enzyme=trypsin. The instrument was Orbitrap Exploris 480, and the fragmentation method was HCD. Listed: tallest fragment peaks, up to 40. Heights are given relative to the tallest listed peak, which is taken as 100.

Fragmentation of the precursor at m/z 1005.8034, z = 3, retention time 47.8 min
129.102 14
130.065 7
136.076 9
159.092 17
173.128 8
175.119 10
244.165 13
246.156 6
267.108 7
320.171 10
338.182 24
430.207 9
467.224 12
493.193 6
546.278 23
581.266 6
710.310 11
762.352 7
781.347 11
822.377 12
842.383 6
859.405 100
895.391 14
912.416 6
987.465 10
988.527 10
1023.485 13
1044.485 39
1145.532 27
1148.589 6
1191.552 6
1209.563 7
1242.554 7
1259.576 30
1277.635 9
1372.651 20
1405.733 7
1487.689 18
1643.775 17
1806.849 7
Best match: SLHENEANKWYGVDLNTGQPTDNWAR 99%
Chemical formula: C131H191N39O44
Monoisotopic mass: 3014.3907 Da
Error: -0.8 ppm
Intensity explained: 80%
Neutral mass: 3014.388 Da
Residues whose order the peaks leave open: S1-H3, Y11-V13, T21-D22, N23-W24
Fragment ions: y1 at 175.119 | y2 at 246.156 | y4 at 546.278 | y6 at 762.352 | y7 at 859.405 | y7++ at 430.207 | y8 at 987.465 | y9 at 1044.485 | y10 at 1145.532 | y11 at 1259.576 | y13 at 1487.689 | y16 at 1806.849 | b3 at 338.182 | b4 at 467.224 | b5 at 581.266 | b6 at 710.310 | b7 at 781.347 | b8 at 895.391 | b9 at 1023.485 | b10 at 1209.563 | b14++ at 822.377 | y7-NH3 at 842.383 | y11-NH3 at 1242.554 | b3-H2O at 320.171 | b10-H2O at 1191.552 | a2 at 173.128 | internal HE at 267.108 | imm. Y at 136.076 | imm. W at 159.092